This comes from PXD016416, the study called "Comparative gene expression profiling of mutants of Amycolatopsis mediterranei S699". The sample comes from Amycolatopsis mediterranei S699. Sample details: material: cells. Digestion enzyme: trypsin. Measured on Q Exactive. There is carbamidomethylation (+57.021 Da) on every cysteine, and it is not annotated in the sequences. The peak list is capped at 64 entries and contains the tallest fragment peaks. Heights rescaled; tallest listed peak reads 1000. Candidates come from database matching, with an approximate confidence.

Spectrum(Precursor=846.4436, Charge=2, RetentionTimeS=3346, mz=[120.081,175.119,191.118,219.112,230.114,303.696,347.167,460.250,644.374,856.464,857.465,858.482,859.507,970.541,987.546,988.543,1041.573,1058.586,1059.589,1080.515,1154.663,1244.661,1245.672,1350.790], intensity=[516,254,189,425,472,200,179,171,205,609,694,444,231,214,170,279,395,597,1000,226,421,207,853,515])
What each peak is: y1 +R at 175.12, y3 +GD at 347.17, y4 +L at 460.25, y6 +AL at 644.37, y9 +ETL at 987.55, y10 +A at 1058.59, y11 +W at 1244.66, b2 +FA at 219.11, a2 at 191.12, immonium F at 120.08
Interpretation: FATQWAETLALLGDR
Conf.: 0.99
PTMs: none | Chemical formula: C77H118N20O23 | Error: +2.8 ppm | Source protein: Aldo/keto reductase (RAM_24935, A0A9R0NZJ5) | Protein's organism: Amycolatopsis mediterranei | Observed mass: 1690.873 Da | Order not shown by the fragments: F1-A2, T3-Q4, E7-L9, A10-L11, G13-D14